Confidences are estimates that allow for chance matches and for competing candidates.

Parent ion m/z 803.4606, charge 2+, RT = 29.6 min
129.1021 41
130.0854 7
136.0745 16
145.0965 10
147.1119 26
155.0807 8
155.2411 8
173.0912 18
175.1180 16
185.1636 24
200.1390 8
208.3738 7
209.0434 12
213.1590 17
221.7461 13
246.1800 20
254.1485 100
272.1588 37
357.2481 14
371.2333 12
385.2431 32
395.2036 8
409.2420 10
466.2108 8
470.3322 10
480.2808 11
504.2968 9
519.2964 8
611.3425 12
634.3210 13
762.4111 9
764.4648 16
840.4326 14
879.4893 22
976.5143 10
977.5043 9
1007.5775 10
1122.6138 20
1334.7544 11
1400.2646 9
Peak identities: 147.1119 -> y1, 246.1800 -> y2, 409.2420 -> y3, 480.2808 -> y4, 764.4648 -> y7, 879.4893 -> y8, 1007.5775 -> y9, 504.2968 -> y9^2, 1122.6138 -> y10, 611.3425 -> y11^2, 1334.7544 -> y12, 173.0912 -> b2, 272.1588 -> b3, 385.2431 -> b4, 129.1021 -> y1-H2O, 130.0854 -> y1-NH3, 155.0807 -> b2-H2O, 254.1485 -> b3-H2O, 145.0965 -> a2, 357.2481 -> a4, 185.1636 -> VI-CO internal, 213.1590 -> VI internal, 136.0745 -> imm. Y
Best candidate: ATVIVDKN(+0.98)GKVAYVK
Probability correct: 99%
Other contenders: none in contention
Molecular formula: C73H124N18O22
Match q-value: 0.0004
Protein match: Peroxiredoxin (bcp2, A0A0K2GIB3)
Location: 121-135
Organism: Nitrospira moscoviensis
Order not fixed by the main ion series: A1-T2, G9-V11

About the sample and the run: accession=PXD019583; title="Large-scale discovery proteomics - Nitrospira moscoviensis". The sample under study is from Nitrospira moscoviensis. Experimental condition: run type: fraction series; strain: M-1; genome: NZ_CP011801.1; material: cells; medium: NOB mineral salts medium with nitrite; setting: membrane bioreactor, steady state; extract: soluble protein fraction, high pH reversed-phase fractionated; fraction: high pH fraction 3. Cleavage enzyme: trypsin. The instrument was Q Exactive.